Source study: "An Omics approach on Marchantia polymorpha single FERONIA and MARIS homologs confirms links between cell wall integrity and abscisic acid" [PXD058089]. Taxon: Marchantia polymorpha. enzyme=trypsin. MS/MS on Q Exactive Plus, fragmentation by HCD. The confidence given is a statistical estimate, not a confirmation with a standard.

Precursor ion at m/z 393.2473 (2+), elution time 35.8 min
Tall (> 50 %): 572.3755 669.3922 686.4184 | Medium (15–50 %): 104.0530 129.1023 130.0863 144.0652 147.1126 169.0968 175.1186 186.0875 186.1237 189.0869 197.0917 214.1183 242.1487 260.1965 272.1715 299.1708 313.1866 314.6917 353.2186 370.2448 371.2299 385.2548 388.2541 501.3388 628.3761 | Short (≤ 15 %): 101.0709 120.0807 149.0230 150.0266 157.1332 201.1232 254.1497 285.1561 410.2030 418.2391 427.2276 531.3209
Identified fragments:
- y1+, 147.1126
- y2+, 260.1965
- y3+, 388.2541
- y4+, 501.3388
- y5+, 572.3755
- y6+, 686.4184
- b2+, 214.1183
- b3+, 285.1561
- y1-H2O+, 129.1023
- y1-NH3+, 130.0863
- y3-H2O+, 370.2448
- y3-NH3+, 371.2299
- y6-NH3+, 669.3922
- b2-NH3+, 197.0917
- a2+, 186.1237
- int NA, 186.0875
- int IQ, 242.1487
- int NAI, 299.1708
- int AIQ, 313.1866
- int NAIQ, 427.2276
- immonium Q, 101.0709
Best hit: VNAIQLK (99%)
Molecular formula: C35H64N10O10
Bonds covered: 6 of 6
Observed mass: 784.480 Da
Residues the ladder does not order: none